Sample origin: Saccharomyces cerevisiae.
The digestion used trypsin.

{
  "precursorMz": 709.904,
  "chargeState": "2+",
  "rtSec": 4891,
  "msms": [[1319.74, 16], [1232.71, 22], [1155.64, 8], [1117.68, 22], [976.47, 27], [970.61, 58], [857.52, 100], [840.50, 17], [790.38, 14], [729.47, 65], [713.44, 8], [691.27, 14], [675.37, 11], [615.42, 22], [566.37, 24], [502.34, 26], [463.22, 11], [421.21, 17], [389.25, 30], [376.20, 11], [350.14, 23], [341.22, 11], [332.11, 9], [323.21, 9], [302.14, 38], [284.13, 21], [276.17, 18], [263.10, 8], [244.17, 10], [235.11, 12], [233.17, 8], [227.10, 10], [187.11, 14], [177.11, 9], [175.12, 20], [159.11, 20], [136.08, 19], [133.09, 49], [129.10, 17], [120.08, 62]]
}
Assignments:
857.52: y7
729.47: y6
120.08: imm F
970.61: y8
302.14: b3
389.25: y3
502.34: y4
350.14: internal SDF
1232.71: y10
1117.68: y9
615.42: y5
284.13: b3-H2O
159.11: a2
175.12: y1
276.17: y2
840.50: y7-NH3
1319.74: y11
187.11: b2
235.11: internal DF-CO
463.22: internal SDFL
341.22: internal NLI
263.10: internal DF
Matches:
1. VSDFLQNLILTR | firm
Molecular formula: C64H107N17O19 | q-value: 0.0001 | Protein match: Autophagy-related protein 40 (ATG40, Q99325) | Protein positions: 178-189 | Species: Saccharomyces cerevisiae | Measured neutral mass: 1417.793 Da | Stretches of unproven order: none